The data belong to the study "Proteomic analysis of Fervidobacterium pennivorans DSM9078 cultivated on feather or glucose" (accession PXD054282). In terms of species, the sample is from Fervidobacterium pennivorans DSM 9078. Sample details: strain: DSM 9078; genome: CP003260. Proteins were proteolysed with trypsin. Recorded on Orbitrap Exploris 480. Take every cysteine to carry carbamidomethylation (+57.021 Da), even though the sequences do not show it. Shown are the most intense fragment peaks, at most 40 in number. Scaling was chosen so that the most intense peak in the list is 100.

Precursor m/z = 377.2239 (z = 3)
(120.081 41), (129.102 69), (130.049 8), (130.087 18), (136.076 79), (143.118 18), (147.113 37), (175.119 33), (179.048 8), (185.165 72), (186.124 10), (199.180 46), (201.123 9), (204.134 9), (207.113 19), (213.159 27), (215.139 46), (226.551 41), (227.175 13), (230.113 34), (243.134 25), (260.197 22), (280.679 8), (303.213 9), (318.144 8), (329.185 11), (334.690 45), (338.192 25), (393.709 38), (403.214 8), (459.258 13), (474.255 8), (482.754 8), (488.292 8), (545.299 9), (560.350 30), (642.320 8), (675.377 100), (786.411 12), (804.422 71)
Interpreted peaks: {"y1": 175.119, "y2": 303.213, "y5": 560.350, "y5++": 280.679, "y6": 675.377, "y6++": 338.192, "y7": 804.422, "y8++": 459.258, "b2": 213.159, "y6-H2O++": 329.185, "y7-H2O": 786.411, "y7-H2O++": 393.709, "a2": 185.165, "LL-CO internal": 199.180, "TV internal": 201.123, "LE-CO internal": 215.139, "LL internal": 227.175, "LE internal": 243.134}
Possible identities:
* VLLEDGTVKR [almost certain]
Modified residues: none | Formula: C49H88N14O16 | Calculated monoisotopic mass: 1128.6503 Da | Precursor error: -0.4 ppm | Intensity explained: 53% | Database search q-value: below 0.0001 | From protein: Large ribosomal subunit protein bL28 (rpmB, A0A172T549) | Organism: Fervidobacterium pennivorans | Precursor neutral mass: 1128.650 Da | Residues whose order the peaks leave open: V1-L2, G6-V8